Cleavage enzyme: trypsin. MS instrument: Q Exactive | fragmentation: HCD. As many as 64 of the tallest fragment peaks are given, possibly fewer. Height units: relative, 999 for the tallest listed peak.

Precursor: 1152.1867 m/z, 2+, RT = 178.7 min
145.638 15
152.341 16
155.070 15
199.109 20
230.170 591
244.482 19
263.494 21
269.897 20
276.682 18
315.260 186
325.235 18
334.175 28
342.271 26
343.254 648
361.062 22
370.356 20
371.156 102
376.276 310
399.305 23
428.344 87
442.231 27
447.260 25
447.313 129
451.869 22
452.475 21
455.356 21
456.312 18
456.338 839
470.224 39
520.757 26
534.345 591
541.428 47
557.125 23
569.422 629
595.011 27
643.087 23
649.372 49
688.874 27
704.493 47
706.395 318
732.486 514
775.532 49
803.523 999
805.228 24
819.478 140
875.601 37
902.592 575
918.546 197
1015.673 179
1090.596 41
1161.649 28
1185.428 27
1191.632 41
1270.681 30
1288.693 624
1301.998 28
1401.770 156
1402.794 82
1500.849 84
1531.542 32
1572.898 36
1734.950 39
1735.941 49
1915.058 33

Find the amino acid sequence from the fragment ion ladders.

Precursor record: m/z 1152.1867 | charge 2+ | neutral mass 2302.359 Da.

y ladder as read from the C-terminus, with water plus a proton (19.018) as the base:
y1 376.276: +357.258 = K(+229.16)
y2 447.313: +71.037 = A
y3 534.345: +87.032 = S
y4 649.372: +115.027 = D
y5 706.395: +57.023 = G
y6 819.478: +113.083 = L/I
y7 918.546: +99.068 = V
y9 1090.596: +172.050 = a gap consistent with D + G
y10 1191.632: +101.036 = T
y11 1288.693: +97.061 = P
y12 1401.770: +113.077 = L/I
y13 1500.849: +99.079 = V
y15 1734.950: +234.101 = a gap consistent with A + Y, or F + S, or H + P
Interval from the last y ion to the full peptide (MH+): 568.42 = a gap of unknown composition

b-ion series, N-terminus onward, starting at 1.007 (a proton):
b1 343.254: +342.247 = L/I with the terminal +229.16
b2 456.338: +113.084 = L/I
b3 569.422: +113.084 = L/I
b4 732.486: +163.064 = Y
b5 803.523: +71.037 = A
b6 902.592: +99.069 = V
b7 1015.673: +113.081 = L/I

From these steps alone: (tmt)-LLLYAVLPT<gap 172.050>VLGDSAK(tmt). L = Leu or Ile.

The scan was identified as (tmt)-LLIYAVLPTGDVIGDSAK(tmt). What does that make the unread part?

Gap 172.050 -> GD (172.048)
Its calculated mass is 2302.355 Da, and the precursor gives 2302.359.

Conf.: 99%
Annotation:
int PT 199.109
intact tag 230.170
a1+ 315.260
int YAV 334.175
b1+ 343.254
int PTGD 371.156
y1+ 376.276
a2+ 428.344
int IYAV 447.260
y2+ 447.313
b2+ 456.338
int PTGDV 470.224
y3+ 534.345
a3+ 541.428
b3+ 569.422
y4+ 649.372
a4+ 704.493
y5+ 706.395
b4+ 732.486
a5+ 775.532
b5+ 803.523
y6+ 819.478
b6+ 902.592
y7+ 918.546
b7+ 1015.673
y9+ 1090.596
y10+ 1191.632
y11-H2O+ 1270.681
y11+ 1288.693
y12+ 1401.770
y13+ 1500.849
y15+ 1734.950
y15+ isotope 1735.941